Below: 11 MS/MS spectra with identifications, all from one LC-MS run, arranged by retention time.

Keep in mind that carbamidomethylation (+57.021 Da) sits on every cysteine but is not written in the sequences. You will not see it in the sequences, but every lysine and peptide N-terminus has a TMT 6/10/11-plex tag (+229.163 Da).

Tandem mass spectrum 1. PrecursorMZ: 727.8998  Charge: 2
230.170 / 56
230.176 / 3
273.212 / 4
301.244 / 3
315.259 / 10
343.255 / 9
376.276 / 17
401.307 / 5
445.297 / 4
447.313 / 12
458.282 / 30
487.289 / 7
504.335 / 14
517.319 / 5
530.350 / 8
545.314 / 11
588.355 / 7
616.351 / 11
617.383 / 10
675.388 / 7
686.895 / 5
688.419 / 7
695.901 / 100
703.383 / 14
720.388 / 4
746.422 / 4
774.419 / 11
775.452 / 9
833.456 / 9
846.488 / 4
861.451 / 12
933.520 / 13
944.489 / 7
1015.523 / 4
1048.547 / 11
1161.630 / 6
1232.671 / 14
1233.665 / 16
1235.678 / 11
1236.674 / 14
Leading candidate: LDSASASM[Oxidation]AK, 99%
Molecular formula: C55[13C]8H109N13[15N]2O21S | Monoisotopic mass: 1453.7852 Da | Order not shown by the fragments: none
Matched peaks:
| m/z | ion |
|---|---|
| 230.17 | tag ion |
| 315.26 | a1 |
| 343.26 | b1 |
| 376.28 | y1 |
| 447.31 | y2 |
| 458.28 | b2 |
| 517.32 | a3 |
| 530.35 | y3-CH4SO |
| 545.31 | b3 |
| 588.36 | a4 |
| 616.35 | b4 |
| 617.38 | y4-CH4SO |
| 675.39 | a5 |
| 688.42 | y5-CH4SO |
| 695.90 | p-CH4SO++ |
| 703.38 | b5 |
| 746.42 | a6 |
| 774.42 | b6 |
| 775.45 | y6-CH4SO |
| 833.46 | a7 |
| 846.49 | y7-CH4SO |
| 861.45 | b7 |
| 933.52 | y8-CH4SO |
| 944.49 | b8-CH4SO |
| 1015.52 | b9-CH4SO |
| 1048.55 | y9-CH4SO |

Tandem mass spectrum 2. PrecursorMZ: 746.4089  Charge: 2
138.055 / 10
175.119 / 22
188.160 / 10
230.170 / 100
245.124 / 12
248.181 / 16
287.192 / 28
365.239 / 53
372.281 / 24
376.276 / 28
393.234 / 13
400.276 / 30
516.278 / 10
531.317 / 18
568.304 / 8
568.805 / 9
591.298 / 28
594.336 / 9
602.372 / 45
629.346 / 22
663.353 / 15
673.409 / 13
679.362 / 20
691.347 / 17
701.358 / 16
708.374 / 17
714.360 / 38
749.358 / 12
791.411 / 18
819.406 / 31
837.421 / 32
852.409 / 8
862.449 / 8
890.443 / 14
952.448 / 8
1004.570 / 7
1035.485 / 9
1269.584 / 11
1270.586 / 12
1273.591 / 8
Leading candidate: GLMCQAPEK, 99%
Molecular formula: C58[13C]8H112N14[15N]2O18S2 | Monoisotopic mass: 1490.7991 Da | Order not shown by the fragments: P7-E8
Matched peaks:
| m/z | ion |
|---|---|
| 230.17 | tag ion |
| 287.19 | b1 |
| 372.28 | a2 |
| 376.28 | y1 |
| 400.28 | b2 |
| 531.32 | b3 |
| 602.37 | y3 |
| 663.35 | a4 |
| 673.41 | y4 |
| 691.35 | b4 |
| 791.41 | a5 |
| 819.41 | b5 |
| 862.45 | a6 |
| 890.44 | b6 |

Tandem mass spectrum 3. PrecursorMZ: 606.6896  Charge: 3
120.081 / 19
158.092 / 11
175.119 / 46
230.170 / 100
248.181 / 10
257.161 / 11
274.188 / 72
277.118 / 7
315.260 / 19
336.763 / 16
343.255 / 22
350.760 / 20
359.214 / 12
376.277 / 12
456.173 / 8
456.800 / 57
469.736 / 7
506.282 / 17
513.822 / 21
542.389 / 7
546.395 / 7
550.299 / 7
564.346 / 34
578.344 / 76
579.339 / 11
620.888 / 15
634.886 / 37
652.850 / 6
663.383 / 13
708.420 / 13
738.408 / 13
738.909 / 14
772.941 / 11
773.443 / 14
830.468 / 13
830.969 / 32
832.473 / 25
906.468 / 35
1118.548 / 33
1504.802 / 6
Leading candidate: IKPDNELFEVR, 99%
Molecular formula: C77[13C]8H138N18[15N]2O23 | Monoisotopic mass: 1817.0453 Da | Order not shown by the fragments: P3-D4
Matched peaks:
| m/z | ion |
|---|---|
| 120.08 | Imm-F |
| 158.09 | y1-NH3 |
| 175.12 | y1 |
| 230.17 | tag ion |
| 257.16 | y2-NH3 |
| 274.19 | y2 |
| 277.12 | internal FE |
| 315.26 | a1 |
| 343.26 | b1 |
| 350.76 | b2++ |
| 456.17 | internal PDNE |
| 456.80 | b4++ |
| 513.82 | b5++ |
| 550.30 | y4 |
| 578.34 | b6++ |
| 634.89 | b7++ |
| 663.38 | y5 |
| 708.42 | b8++ |
| 738.41 | y10++ |
| 738.91 | y10++ isotope |
| 772.94 | b9++ |
| 773.44 | b9++ isotope |
| 906.47 | y7 |
| 1118.55 | y9 |

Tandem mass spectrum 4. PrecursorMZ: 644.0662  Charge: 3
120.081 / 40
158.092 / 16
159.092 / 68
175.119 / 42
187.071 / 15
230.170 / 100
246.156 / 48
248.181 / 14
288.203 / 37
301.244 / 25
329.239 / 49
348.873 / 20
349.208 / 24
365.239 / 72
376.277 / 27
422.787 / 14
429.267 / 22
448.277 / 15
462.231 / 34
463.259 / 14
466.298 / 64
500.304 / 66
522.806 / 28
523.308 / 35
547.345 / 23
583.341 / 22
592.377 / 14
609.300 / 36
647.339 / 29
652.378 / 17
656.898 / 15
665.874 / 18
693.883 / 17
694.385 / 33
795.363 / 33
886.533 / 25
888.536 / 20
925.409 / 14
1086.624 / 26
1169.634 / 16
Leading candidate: GLSKPLEELEK, 90%
Molecular formula: C79[13C]12H155N16[15N]3O25 | Monoisotopic mass: 1929.1755 Da | Order not shown by the fragments: G1-K4, P5-E7, L9-E10
Matched peaks:
| m/z | ion |
|---|---|
| 230.17 | tag ion |
| 376.28 | y1 |
| 422.79 | b4++ |
| 592.38 | b7++ |
| 656.90 | b8++ |
| 1086.62 | y7 |

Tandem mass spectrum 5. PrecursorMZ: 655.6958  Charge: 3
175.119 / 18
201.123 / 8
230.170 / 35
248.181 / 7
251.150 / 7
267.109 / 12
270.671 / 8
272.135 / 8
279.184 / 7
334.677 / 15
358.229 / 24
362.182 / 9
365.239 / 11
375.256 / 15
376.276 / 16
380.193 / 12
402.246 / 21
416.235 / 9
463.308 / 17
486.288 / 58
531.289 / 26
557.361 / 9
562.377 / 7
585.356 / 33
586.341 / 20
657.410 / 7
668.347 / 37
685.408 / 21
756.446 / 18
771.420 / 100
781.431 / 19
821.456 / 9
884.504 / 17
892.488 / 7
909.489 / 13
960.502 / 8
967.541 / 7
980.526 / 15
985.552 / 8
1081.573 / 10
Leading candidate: QQVADLTAQLHELNR, 99%
Molecular formula: C81[13C]4H142N25[15N]O27 | Monoisotopic mass: 1964.0642 Da | Order not shown by the fragments: A4-D5, L13-N14
Matched peaks:
| m/z | ion |
|---|---|
| 175.12 | y1 |
| 230.17 | tag ion |
| 251.15 | internal LH |
| 267.11 | internal HE |
| 272.14 | y2-NH3 |
| 334.68 | y5++ |
| 358.23 | b1 |
| 362.18 | internal LHE-H2O |
| 380.19 | internal LHE |
| 402.25 | y3 |
| 486.29 | b2 |
| 531.29 | y4 |
| 557.36 | a3 |
| 585.36 | b3 |
| 668.35 | y5 |
| 771.42 | b5 |
| 781.43 | y6 |
| 884.50 | b6 |
| 909.49 | y7 |
| 967.54 | b7-H2O |
| 980.53 | y8 |
| 985.55 | b7 |
| 1081.57 | y9 |
Probable second peptide in the scan: ADIGVAM[Oxidation]GIAGSDVSK, 3+, precursor 655.70. Ions: y1 376.28, b2 416.24, y2 463.31, y3 562.38, b4 586.34, b5 685.41, b6 756.45, y6 821.46, y7 892.49, b8 960.50

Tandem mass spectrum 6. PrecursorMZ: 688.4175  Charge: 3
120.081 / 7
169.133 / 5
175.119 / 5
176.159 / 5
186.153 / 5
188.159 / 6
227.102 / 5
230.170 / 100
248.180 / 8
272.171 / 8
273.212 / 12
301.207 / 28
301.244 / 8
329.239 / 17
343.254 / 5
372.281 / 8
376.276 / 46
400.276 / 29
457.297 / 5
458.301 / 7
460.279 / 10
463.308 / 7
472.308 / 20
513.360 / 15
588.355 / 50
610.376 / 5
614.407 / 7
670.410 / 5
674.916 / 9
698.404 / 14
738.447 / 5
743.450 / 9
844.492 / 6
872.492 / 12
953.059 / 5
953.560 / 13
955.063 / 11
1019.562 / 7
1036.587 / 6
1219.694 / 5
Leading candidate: AVITEEFKVPDK, 99%
Molecular formula: C87[13C]12H162N17[15N]3O26 | Monoisotopic mass: 2062.2283 Da | Order not shown by the fragments: K8-V9, P10-D11
Matched peaks:
| m/z | ion |
|---|---|
| 120.08 | Imm-F |
| 230.17 | tag ion |
| 273.21 | a1 |
| 301.21 | b1 |
| 372.28 | a2 |
| 376.28 | y1 |
| 400.28 | b2 |
| 513.36 | b3 |
| 588.36 | y3 |
| 614.41 | b4 |
| 738.45 | b9++ |
| 743.45 | b5 |
| 844.49 | b11++ |
| 872.49 | b6 |
| 1019.56 | b7 |

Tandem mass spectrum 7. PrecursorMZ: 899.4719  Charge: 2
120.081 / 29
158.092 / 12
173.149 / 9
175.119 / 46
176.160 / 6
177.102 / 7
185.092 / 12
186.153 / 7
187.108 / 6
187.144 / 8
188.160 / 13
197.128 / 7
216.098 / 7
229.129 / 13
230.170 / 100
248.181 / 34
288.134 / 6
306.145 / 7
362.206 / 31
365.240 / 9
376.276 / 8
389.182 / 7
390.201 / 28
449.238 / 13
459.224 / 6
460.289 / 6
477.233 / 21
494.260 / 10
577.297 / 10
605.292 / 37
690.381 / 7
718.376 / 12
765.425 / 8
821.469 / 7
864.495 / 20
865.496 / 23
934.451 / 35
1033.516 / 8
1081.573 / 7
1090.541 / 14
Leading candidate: CSQLTDVGFTTLAR, 99%
Molecular formula: C74[13C]4H129N20[15N]O25S | Monoisotopic mass: 1796.9294 Da | Order not shown by the fragments: T5-D6, F9-T10, T11-A13
Matched peaks:
| m/z | ion |
|---|---|
| 120.08 | Imm-F |
| 158.09 | y1-NH3 |
| 175.12 | y1 |
| 216.10 | internal SQ |
| 229.13 | y2-NH3 |
| 230.17 | tag ion |
| 288.13 | internal GFT-H2O |
| 306.15 | internal GFT |
| 362.21 | a1 |
| 390.20 | b1 |
| 449.24 | a2 |
| 459.22 | b2-H2O |
| 460.29 | y4 |
| 477.23 | b2 |
| 577.30 | a3 |
| 605.29 | b3 |
| 690.38 | a4 |
| 718.38 | b4 |
| 765.43 | y7 |
| 864.50 | y8 |
| 934.45 | b6 |
| 1033.52 | b7 |
| 1090.54 | b8 |

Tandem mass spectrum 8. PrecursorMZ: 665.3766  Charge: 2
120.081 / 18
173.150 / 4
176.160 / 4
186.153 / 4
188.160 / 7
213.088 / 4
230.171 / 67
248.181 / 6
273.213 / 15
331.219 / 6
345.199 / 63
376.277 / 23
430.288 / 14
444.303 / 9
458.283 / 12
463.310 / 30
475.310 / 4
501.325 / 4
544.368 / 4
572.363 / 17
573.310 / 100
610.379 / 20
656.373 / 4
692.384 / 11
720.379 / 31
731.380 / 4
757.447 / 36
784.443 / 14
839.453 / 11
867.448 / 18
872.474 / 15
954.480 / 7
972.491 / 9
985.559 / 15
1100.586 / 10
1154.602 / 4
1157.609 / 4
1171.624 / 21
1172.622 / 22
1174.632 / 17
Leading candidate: DIDFFSK, 99%
Molecular formula: C57[13C]8H98N10[15N]2O17 | Monoisotopic mass: 1328.7382 Da | Order not shown by the fragments: none
Matched peaks:
| m/z | ion |
|---|---|
| 120.08 | Imm-F |
| 230.17 | tag ion |
| 345.20 | b1 |
| 376.28 | y1 |
| 430.29 | a2 |
| 458.28 | b2 |
| 463.31 | y2 |
| 573.31 | b3 |
| 610.38 | y3 |
| 656.37 | p-H2O++ |
| 692.38 | a4 |
| 720.38 | b4 |
| 757.45 | y4 |
| 839.45 | a5 |
| 867.45 | b5 |
| 872.47 | y5 |
| 954.48 | b6 |
| 985.56 | y6 |

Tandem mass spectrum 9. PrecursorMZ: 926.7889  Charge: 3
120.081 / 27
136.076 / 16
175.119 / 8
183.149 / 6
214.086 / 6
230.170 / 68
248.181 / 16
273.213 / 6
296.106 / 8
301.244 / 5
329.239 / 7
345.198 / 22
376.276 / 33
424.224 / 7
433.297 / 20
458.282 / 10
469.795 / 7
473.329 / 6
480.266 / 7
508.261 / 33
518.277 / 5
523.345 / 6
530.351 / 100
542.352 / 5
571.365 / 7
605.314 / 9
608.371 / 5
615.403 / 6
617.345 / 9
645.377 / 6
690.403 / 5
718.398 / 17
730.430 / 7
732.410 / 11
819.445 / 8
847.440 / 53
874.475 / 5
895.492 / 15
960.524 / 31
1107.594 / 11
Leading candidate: DYPLELFM[Oxidation]AQCYGNVSDPGK, 99%
Molecular formula: C118[13C]8H190N26[15N]2O38S2 | Monoisotopic mass: 2777.3446 Da | Order not shown by the fragments: M8-V15
Matched peaks:
| m/z | ion |
|---|---|
| 120.08 | Imm-F |
| 136.08 | Imm-Y |
| 230.17 | tag ion |
| 345.20 | b1 |
| 376.28 | y1 |
| 433.30 | y2 |
| 480.27 | a2 |
| 508.26 | b2 |
| 530.35 | y3 |
| 605.31 | b3 |
| 645.38 | y4 |
| 690.40 | a4 |
| 718.40 | b4 |
| 732.41 | y5 |
| 819.45 | a5 |
| 847.44 | b5 |
| 960.52 | b6 |
| 1107.59 | b7 |

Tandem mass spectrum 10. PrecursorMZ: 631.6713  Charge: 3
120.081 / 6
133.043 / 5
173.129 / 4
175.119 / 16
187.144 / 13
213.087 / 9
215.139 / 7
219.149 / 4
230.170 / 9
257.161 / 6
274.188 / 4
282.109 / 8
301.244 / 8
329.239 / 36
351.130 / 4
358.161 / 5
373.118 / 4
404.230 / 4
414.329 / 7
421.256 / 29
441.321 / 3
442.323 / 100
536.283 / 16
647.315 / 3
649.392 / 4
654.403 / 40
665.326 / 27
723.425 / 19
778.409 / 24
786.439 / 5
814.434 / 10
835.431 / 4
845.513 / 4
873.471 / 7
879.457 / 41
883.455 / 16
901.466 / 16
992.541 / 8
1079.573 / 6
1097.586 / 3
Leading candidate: VIPDCSLTLEDFVR, 99%
Molecular formula: C81[13C]4H138N19[15N]O26S | Monoisotopic mass: 1891.9916 Da | Order not shown by the fragments: P3-D4
Matched peaks:
| m/z | ion |
|---|---|
| 120.08 | Imm-F |
| 133.04 | Imm-C(cam) |
| 175.12 | y1 |
| 187.14 | internal LT-CO |
| 213.09 | internal PD |
| 215.14 | internal LT |
| 230.17 | tag ion |
| 257.16 | y2-NH3 |
| 274.19 | y2 |
| 301.24 | a1 |
| 329.24 | b1 |
| 358.16 | internal LED |
| 373.12 | internal PDC |
| 404.23 | y3-NH3 |
| 414.33 | a2 |
| 421.26 | y3 |
| 442.32 | b2 |
| 536.28 | y4 |
| 647.32 | y5-H2O |
| 654.40 | b4 |
| 665.33 | y5 |
| 778.41 | y6 |
| 786.44 | a5 |
| 814.43 | b5 |
| 873.47 | a6 |
| 879.46 | y7 |
| 883.46 | b6-H2O |
| 901.47 | b6 |
| 992.54 | y8 |
| 1079.57 | y9 |
| 1097.59 | b8-H2O |

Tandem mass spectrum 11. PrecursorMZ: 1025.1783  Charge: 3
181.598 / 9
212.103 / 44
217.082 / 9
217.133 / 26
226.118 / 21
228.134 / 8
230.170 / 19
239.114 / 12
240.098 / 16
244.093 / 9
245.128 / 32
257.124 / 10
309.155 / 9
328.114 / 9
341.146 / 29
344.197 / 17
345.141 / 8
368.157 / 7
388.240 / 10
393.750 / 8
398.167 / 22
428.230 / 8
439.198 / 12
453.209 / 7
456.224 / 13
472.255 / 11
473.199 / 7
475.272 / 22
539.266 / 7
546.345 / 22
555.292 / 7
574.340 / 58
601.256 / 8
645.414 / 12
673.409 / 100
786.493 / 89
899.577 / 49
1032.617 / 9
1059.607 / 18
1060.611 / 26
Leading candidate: GTSVVLICPQDGMEAIPNPFVQQQDT, 90%
Molecular formula: C130[13C]4H214N33[15N]O44S2 | Monoisotopic mass: 3072.5099 Da | Order not shown by the fragments: G1-T2, P9-T26
Matched peaks:
| m/z | ion |
|---|---|
| 212.10 | internal PN |
| 217.08 | y2-H2O |
| 217.13 | internal PF-CO |
| 226.12 | internal PQ |
| 228.13 | internal VQ |
| 230.17 | tag ion |
| 244.09 | internal QD |
| 245.13 | internal PF |
| 257.12 | internal QQ |
| 309.16 | internal PNP |
| 341.15 | internal PQD |
| 344.20 | internal PFV |
| 345.14 | y3-H2O |
| 388.24 | b2 |
| 398.17 | internal PQDG |
| 456.22 | internal PNPF |
| 472.26 | internal PFVQ |
| 473.20 | y4-H2O |
| 475.27 | b3 |
| 546.35 | a4 |
| 555.29 | internal PNPFV |
| 574.34 | b4 |
| 601.26 | y5-H2O |
| 645.41 | a5 |
| 673.41 | b5 |
| 786.49 | b6 |
| 899.58 | b7 |
| 1059.61 | b8 |

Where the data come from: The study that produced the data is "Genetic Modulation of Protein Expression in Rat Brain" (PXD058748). The sample analysed here came from Rattus norvegicus. Brain proteomes of two parental rat strains and 29 HXB/BXH recombinant inbred strains were profiled by TMT-based proteomics to map genetic regulation of protein expression. Runs are fractions of pooled TMT-labelled samples, so individual strains are mixed within each run. Experimental condition: material: whole brain. Cleaved with trypsin. The instrument in this experiment was Orbitrap Fusion; ions were fragmented by HCD.